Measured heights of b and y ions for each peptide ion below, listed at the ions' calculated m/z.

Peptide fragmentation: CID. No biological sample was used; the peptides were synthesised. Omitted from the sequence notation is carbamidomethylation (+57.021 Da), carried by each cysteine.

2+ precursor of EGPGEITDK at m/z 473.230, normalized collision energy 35
-----
816.410 (int. 0.027) "y8"
799.347 (int. 0.068) "b8"
759.388 (int. 0.068) "y7"
684.320 (int. 0.054) "b7"
662.336 (int. 0.108) "y6"
605.314 (int. 0.230) "y5"
583.272 (int. 0.027) "b6"
476.271 (int. 0.311) "y4"
408.709 (int. 0.068) "y8 2+"
380.198 (int. 0.973) "y7 2+"
363.187 (int. 1.000) "y3"
341.146 (int. 0.027) "b4"
284.124 (int. 0.622) "b3"
262.140 (int. 0.514) "y2"
238.639 (int. 0.014) "y4 2+"
187.071 (int. 0.041) "b2"
147.113 (int. 0.095) "y1"
-----

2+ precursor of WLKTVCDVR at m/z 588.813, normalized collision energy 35
-----
1002.508 (int. 0.030) "b8"
990.540 (int. 0.030) "y8"
903.439 (int. 1.000) "b7"
877.456 (int. 0.450) "y7"
788.412 (int. 0.020) "b6"
749.361 (int. 0.630) "y6"
648.313 (int. 0.160) "y5"
628.382 (int. 0.050) "b5"
549.245 (int. 0.140) "y4"
529.313 (int. 0.100) "b4"
501.758 (int. 0.020) "b8 2+"
495.774 (int. 0.070) "y8 2+"
439.232 (int. 0.450) "y7 2+"
428.266 (int. 0.050) "b3"
389.214 (int. 0.020) "y3"
375.184 (int. 0.020) "y6 2+"
314.694 (int. 0.040) "b5 2+"
300.171 (int. 0.100) "b2"
275.126 (int. 0.080) "y4 2+"
274.187 (int. 0.990) "y2"
175.119 (int. 0.040) "y1"
-----

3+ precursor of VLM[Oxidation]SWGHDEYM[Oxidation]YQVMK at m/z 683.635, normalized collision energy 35
-----
1234.520 (int. 0.020) "b10"
1107.485 (int. 0.030) "y8"
1071.456 (int. 0.030) "b9"
978.442 (int. 0.040) "y7"
975.415 (int. 0.080) "y15 2+"
951.897 (int. 0.080) "b15 2+"
942.414 (int. 0.020) "b8"
918.873 (int. 1.000) "y14 2+"
886.376 (int. 0.080) "b14 2+"
845.355 (int. 0.410) "y13 2+"
836.842 (int. 0.070) "b13 2+"
815.379 (int. 0.070) "y6"
801.839 (int. 0.050) "y12 2+"
772.813 (int. 0.040) "b12 2+"
708.800 (int. 0.170) "y11 2+"
691.281 (int. 0.010) "b11 2+"
668.344 (int. 0.120) "y5"
633.307 (int. 0.070) "b5"
617.763 (int. 0.140) "b10 2+"
611.760 (int. 0.020) "y9 2+"
554.246 (int. 0.050) "y8 2+"
536.232 (int. 0.070) "b9 2+"
489.725 (int. 0.030) "y7 2+"
471.711 (int. 0.090) "b8 2+"
447.227 (int. 0.010) "b4"
414.197 (int. 0.010) "b7 2+"
408.193 (int. 0.020) "y6 2+"
377.222 (int. 0.020) "y3"
360.195 (int. 0.060) "b3"
334.675 (int. 0.010) "y5 2+"
278.153 (int. 0.020) "y2"
213.160 (int. 0.030) "b2"
-----

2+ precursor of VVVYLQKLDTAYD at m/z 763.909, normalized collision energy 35
-----
1328.673 (int. 0.110) "y11"
1230.709 (int. 1.000) "b11"
1229.605 (int. 0.170) "y10"
1159.672 (int. 0.240) "b10"
1066.542 (int. 0.180) "y9"
1058.625 (int. 0.350) "b9"
953.457 (int. 0.330) "y8"
943.598 (int. 0.330) "b8"
830.513 (int. 0.150) "b7"
825.399 (int. 0.250) "y7"
714.374 (int. 0.020) "y12 2+"
702.419 (int. 0.270) "b6"
697.304 (int. 0.840) "y6"
664.840 (int. 0.140) "y11 2+"
615.858 (int. 0.350) "b11 2+"
584.220 (int. 0.160) "y5"
580.340 (int. 0.150) "b10 2+"
574.360 (int. 0.220) "b5"
533.774 (int. 0.040) "y9 2+"
529.816 (int. 0.070) "b9 2+"
472.302 (int. 0.010) "b8 2+"
469.193 (int. 0.140) "y4"
461.276 (int. 0.090) "b4"
415.760 (int. 0.010) "b7 2+"
368.145 (int. 0.060) "y3"
298.213 (int. 0.130) "b3"
297.108 (int. 0.390) "y2"
-----

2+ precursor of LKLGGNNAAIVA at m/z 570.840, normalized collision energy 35
-----
952.557 (int. 0.810) "b10"
899.495 (int. 0.020) "y10"
839.473 (int. 0.270) "b9"
786.410 (int. 0.050) "y9"
768.436 (int. 0.060) "b8"
697.399 (int. 0.060) "b7"
583.356 (int. 0.020) "b6"
558.325 (int. 0.030) "y6"
526.317 (int. 1.000) "b11 2+"
514.298 (int. 0.040) "y11 2+"
476.782 (int. 0.730) "b10 2+"
469.313 (int. 0.030) "b5"
444.282 (int. 0.010) "y5"
420.240 (int. 0.140) "b9 2+"
412.292 (int. 0.020) "b4"
384.722 (int. 0.040) "b8 2+"
373.245 (int. 0.020) "y4"
355.270 (int. 0.060) "b3"
302.207 (int. 0.030) "y3"
242.186 (int. 0.030) "b2"
189.123 (int. 0.130) "y2"
-----

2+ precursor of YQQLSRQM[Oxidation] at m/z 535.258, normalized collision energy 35
-----
906.446 (int. 0.020) "y7"
904.464 (int. 0.160) "b7"
778.388 (int. 1.000) "y6"
776.405 (int. 0.190) "b6"
650.329 (int. 0.380) "y5"
620.304 (int. 0.070) "b5"
453.727 (int. 0.080) "y7 2+"
452.735 (int. 0.070) "b7 2+"
450.213 (int. 0.180) "y3"
420.188 (int. 0.210) "b3"
389.697 (int. 0.030) "y6 2+"
294.112 (int. 0.090) "y2"
292.129 (int. 0.480) "b2"
166.053 (int. 0.030) "y1"
-----

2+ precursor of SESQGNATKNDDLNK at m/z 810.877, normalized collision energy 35
-----
1474.641 (int. 0.090) "b14"
1404.671 (int. 0.030) "y13"
1360.598 (int. 0.140) "b13"
1317.639 (int. 0.010) "y12"
1247.513 (int. 0.360) "b12"
1189.581 (int. 0.240) "y11"
1132.487 (int. 0.400) "b11"
1018.516 (int. 0.200) "y9"
1017.460 (int. 0.050) "b10"
947.479 (int. 0.280) "y8"
903.417 (int. 0.030) "b9"
846.432 (int. 0.180) "y7"
775.322 (int. 0.080) "b8"
767.361 (int. 0.040) "y14 2+"
737.824 (int. 0.050) "b14 2+"
718.337 (int. 0.260) "y6"
702.839 (int. 1.000) "y13 2+"
680.802 (int. 0.020) "b13 2+"
674.274 (int. 0.070) "b7"
659.323 (int. 0.100) "y12 2+"
624.260 (int. 0.020) "b12 2+"
604.294 (int. 0.100) "y5"
603.237 (int. 0.020) "b6"
595.294 (int. 0.060) "y11 2+"
566.783 (int. 0.010) "y10 2+"
489.194 (int. 0.260) "b5"
374.240 (int. 0.210) "y3"
304.114 (int. 0.020) "b3"
261.156 (int. 0.070) "y2"
-----

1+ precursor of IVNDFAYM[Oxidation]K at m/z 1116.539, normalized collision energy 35
-----
1003.455 (int. 0.050) "y8"
970.434 (int. 0.240) "b8"
904.387 (int. 0.460) "y7"
823.398 (int. 0.470) "b7"
790.344 (int. 0.250) "y6"
675.317 (int. 1.000) "y5"
660.335 (int. 0.370) "b6"
589.298 (int. 0.100) "b5"
528.249 (int. 0.380) "y4"
457.212 (int. 0.520) "y3"
442.230 (int. 0.070) "b4"
-----

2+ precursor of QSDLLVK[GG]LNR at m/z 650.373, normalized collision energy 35
-----
1171.679 (int. 0.050) "y9"
1125.626 (int. 0.070) "b9"
1084.647 (int. 0.070) "y8"
1011.583 (int. 0.100) "b8"
969.620 (int. 0.100) "y7"
898.499 (int. 0.120) "b7"
856.536 (int. 0.330) "y6"
743.452 (int. 0.890) "y5"
656.361 (int. 0.030) "b6"
644.384 (int. 1.000) "y4"
586.343 (int. 0.100) "y9 2+"
563.317 (int. 0.020) "b9 2+"
557.293 (int. 0.140) "b5"
542.827 (int. 0.080) "y8 2+"
485.314 (int. 0.140) "y7 2+"
449.753 (int. 0.010) "b7 2+"
444.209 (int. 0.080) "b4"
428.772 (int. 0.100) "y6 2+"
402.246 (int. 0.510) "y3"
372.230 (int. 0.030) "y5 2+"
331.125 (int. 0.050) "b3"
289.162 (int. 0.290) "y2"
216.098 (int. 0.010) "b2"
-----

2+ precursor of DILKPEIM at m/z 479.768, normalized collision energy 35
-----
809.477 (int. 0.670) "b7"
730.417 (int. 1.000) "y6"
696.393 (int. 0.100) "b6"
617.333 (int. 0.200) "y5"
567.350 (int. 0.020) "b5"
489.238 (int. 0.100) "y4"
470.297 (int. 0.920) "b4"
422.254 (int. 0.020) "y7 2+"
405.242 (int. 0.160) "b7 2+"
392.185 (int. 0.030) "y3"
365.712 (int. 0.040) "y6 2+"
348.700 (int. 0.020) "b6 2+"
342.202 (int. 0.140) "b3"
263.142 (int. 0.090) "y2"
229.118 (int. 0.370) "b2"
150.058 (int. 0.180) "y1"
-----

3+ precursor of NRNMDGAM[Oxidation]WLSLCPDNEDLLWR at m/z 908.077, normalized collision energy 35
-----
1630.789 (int. 0.024) "y13"
1565.666 (int. 0.060) "b13"
1517.705 (int. 0.083) "y12"
1430.673 (int. 0.048) "y11"
1405.635 (int. 0.095) "b12"
1317.589 (int. 0.262) "y10"
1304.591 (int. 0.048) "y21 2+"
1292.551 (int. 0.060) "b11"
1274.556 (int. 0.202) "b21 2+"
1226.540 (int. 0.036) "y20 2+"
1205.519 (int. 0.143) "b10"
1181.517 (int. 0.202) "b20 2+"
1169.519 (int. 0.024) "y19 2+"
1157.559 (int. 0.702) "y9"
1124.975 (int. 0.155) "b19 2+"
1103.998 (int. 0.060) "y18 2+"
1092.435 (int. 0.083) "b9"
1068.433 (int. 0.131) "b18 2+"
1060.506 (int. 0.048) "y8"
1046.485 (int. 0.060) "y17 2+"
1017.974 (int. 0.048) "y16 2+"
1010.919 (int. 0.095) "b17 2+"
982.456 (int. 0.048) "y15 2+"
946.398 (int. 0.083) "b16 2+"
945.479 (int. 0.083) "y7"
889.376 (int. 1.000) "b15 2+"
831.863 (int. 0.119) "b14 2+"
831.436 (int. 0.107) "y6"
815.898 (int. 0.167) "y13 2+"
783.337 (int. 0.476) "b13 2+"
759.320 (int. 0.202) "b7"
715.840 (int. 0.071) "y11 2+"
703.321 (int. 0.179) "b12 2+"
702.393 (int. 0.107) "y5"
688.283 (int. 0.071) "b6"
659.298 (int. 0.226) "y10 2+"
646.779 (int. 0.071) "b11 2+"
631.262 (int. 0.143) "b5"
603.263 (int. 0.167) "b10 2+"
587.366 (int. 0.095) "y4"
579.283 (int. 0.202) "y9 2+"
546.721 (int. 0.048) "b9 2+"
530.757 (int. 0.036) "y8 2+"
516.235 (int. 0.036) "b4"
474.282 (int. 0.119) "y3"
473.243 (int. 0.024) "y7 2+"
453.681 (int. 0.048) "b8 2+"
385.194 (int. 0.024) "b3"
361.198 (int. 0.048) "y2"
344.645 (int. 0.060) "b6 2+"
-----

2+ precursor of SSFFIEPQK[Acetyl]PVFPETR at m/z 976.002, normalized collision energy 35
-----
1675.837 (int. 0.020) "b14"
1482.795 (int. 0.040) "y12"
1449.741 (int. 0.400) "b12"
1369.711 (int. 0.310) "y11"
1302.673 (int. 0.090) "b11"
1240.668 (int. 1.000) "y10"
1143.616 (int. 0.010) "y9"
1106.552 (int. 0.440) "b9"
1015.557 (int. 0.060) "y8"
936.446 (int. 0.060) "b8"
932.486 (int. 0.020) "y15 2+"
888.970 (int. 0.040) "y14 2+"
845.452 (int. 0.680) "y7"
838.422 (int. 0.010) "b14 2+"
815.435 (int. 0.030) "y13 2+"
748.399 (int. 0.020) "y6"
741.901 (int. 0.020) "y12 2+"
711.335 (int. 0.190) "b6"
685.359 (int. 0.040) "y11 2+"
649.330 (int. 0.170) "y5"
620.838 (int. 0.070) "y10 2+"
582.292 (int. 0.100) "b5"
553.779 (int. 0.020) "b9 2+"
508.282 (int. 0.010) "y8 2+"
502.262 (int. 0.490) "y4"
469.208 (int. 0.060) "b4"
322.140 (int. 0.010) "b3"
276.167 (int. 0.020) "y2"
-----

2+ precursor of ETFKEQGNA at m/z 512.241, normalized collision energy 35
-----
820.384 (int. 0.133) "b7"
793.384 (int. 0.767) "y7"
763.362 (int. 0.300) "b6"
646.315 (int. 0.767) "y6"
635.304 (int. 0.133) "b5"
518.221 (int. 0.100) "y5"
467.717 (int. 0.633) "b8 2+"
447.719 (int. 0.133) "y8 2+"
397.196 (int. 0.333) "y7 2+"
389.178 (int. 0.700) "y4"
378.166 (int. 0.067) "b3"
261.119 (int. 1.000) "y3"
231.098 (int. 0.200) "b2"
204.098 (int. 0.200) "y2"
-----